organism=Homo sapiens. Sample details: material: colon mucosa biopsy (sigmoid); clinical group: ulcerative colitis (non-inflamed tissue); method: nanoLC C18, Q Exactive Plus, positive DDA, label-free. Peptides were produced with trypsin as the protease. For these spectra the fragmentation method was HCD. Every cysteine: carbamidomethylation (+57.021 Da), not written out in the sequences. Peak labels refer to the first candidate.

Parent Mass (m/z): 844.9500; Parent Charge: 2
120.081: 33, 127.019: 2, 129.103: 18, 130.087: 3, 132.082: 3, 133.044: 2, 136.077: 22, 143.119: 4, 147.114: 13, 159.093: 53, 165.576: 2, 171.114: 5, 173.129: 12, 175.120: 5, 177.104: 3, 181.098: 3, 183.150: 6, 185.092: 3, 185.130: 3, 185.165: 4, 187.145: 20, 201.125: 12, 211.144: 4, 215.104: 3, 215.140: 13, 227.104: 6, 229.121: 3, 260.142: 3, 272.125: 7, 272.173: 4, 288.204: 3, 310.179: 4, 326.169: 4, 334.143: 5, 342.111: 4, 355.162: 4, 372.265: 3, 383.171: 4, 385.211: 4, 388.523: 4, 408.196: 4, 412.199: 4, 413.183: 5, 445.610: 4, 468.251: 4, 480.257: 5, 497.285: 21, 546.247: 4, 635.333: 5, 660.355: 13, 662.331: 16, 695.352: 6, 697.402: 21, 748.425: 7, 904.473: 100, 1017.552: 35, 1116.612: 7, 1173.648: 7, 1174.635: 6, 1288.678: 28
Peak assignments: 175.120 [y_1]; 272.173 [y_2]; 497.285 [y_4]; 660.355 [y_5]; 904.473 [y_7]; 1017.552 [y_8]; 1173.648 [y_10]; 1288.678 [y_11]; 215.140 [b_2]; 480.257 [y_4-NH3]; 187.145 [a_2]; 183.150 [internal LP-CO]; 211.144 [internal LP]; 272.125 [internal N(deam)GV]; 385.211 [internal N(deam)GVL]; 408.196 [internal PFY]; 120.081 [F immonium]; 136.077 [Y immonium]; 159.093 [W immonium]
Interpretation: TLWN(deam)GVLPFYPQPR (prob. 99%)
Elemental formula: C82H117N19O20
Monoisotopic mass: 1687.8722 Da
Intensity explained: 62%
Cleavages seen: 9 of 13
Protein: Dual oxidase maturation factor 2 (DUOXA2, Q1HG44)
Protein positions: 2-15
Observed mass: 1687.885 Da